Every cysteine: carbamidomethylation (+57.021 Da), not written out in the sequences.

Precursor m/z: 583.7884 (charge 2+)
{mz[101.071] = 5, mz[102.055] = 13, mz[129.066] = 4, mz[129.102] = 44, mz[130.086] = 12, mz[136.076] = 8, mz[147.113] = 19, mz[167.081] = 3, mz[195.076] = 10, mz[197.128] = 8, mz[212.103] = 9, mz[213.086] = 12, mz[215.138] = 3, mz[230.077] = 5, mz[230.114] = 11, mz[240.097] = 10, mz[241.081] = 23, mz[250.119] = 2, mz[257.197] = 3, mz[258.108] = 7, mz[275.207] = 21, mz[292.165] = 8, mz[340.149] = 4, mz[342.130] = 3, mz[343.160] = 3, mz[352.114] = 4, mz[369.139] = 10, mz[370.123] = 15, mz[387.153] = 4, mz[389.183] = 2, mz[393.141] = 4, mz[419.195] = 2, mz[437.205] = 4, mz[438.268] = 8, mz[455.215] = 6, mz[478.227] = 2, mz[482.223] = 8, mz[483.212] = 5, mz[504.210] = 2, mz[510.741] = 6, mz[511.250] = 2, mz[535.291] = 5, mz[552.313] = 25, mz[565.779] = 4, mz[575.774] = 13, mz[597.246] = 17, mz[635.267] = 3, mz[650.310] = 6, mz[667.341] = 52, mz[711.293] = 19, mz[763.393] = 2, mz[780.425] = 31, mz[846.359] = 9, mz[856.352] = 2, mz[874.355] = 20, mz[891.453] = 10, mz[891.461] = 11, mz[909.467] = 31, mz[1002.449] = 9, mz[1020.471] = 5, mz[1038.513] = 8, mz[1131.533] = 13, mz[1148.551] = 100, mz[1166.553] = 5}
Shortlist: {"QEEIDNYKK": "confident, 99%"}
PTMs: none | Chemical formula: C50H79N13O19 | Precursor error: +0.6 ppm | Matched intensity: 68% | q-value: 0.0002 | Neutral mass: 1165.562 Da | Residues whose order the peaks leave open: none
Peak labels: y1 147.113; y2 275.207; y3 438.268; y4 552.313; y5 667.341; y6 780.425; y7 909.467; y8 1038.513; b2 258.108; b3 387.153; b8 1020.471; b8++ 510.741; y1-H2O 129.102; y1-NH3 130.086; y2-H2O 257.197; y4-NH3 535.291; y5-NH3 650.310; y6-NH3 763.393; y7-H2O 891.461; y8-NH3++ 511.250; b2-H2O 240.097; b2-NH3 241.081; b3-H2O 369.139; b3-NH3 370.123; b4-H2O 482.223; b4-NH3 483.212; b5-H2O 597.246; b6-H2O 711.293; b7-H2O 874.355; b8-H2O 1002.449; a1 101.071; a2 230.114; int(DN) 230.077; int(YK) 292.165; int(IDN) 343.160; int(DNY) 393.141; E immonium 102.055; Y immonium 136.076

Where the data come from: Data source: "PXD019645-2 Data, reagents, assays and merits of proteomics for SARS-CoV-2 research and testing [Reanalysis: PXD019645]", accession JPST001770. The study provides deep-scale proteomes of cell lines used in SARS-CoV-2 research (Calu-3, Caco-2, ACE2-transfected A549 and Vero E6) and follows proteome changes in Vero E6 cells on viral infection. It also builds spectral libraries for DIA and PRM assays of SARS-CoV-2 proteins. Digestion was done with trypsin. The experiment used Orbitrap Fusion Lumos as its mass spectrometer.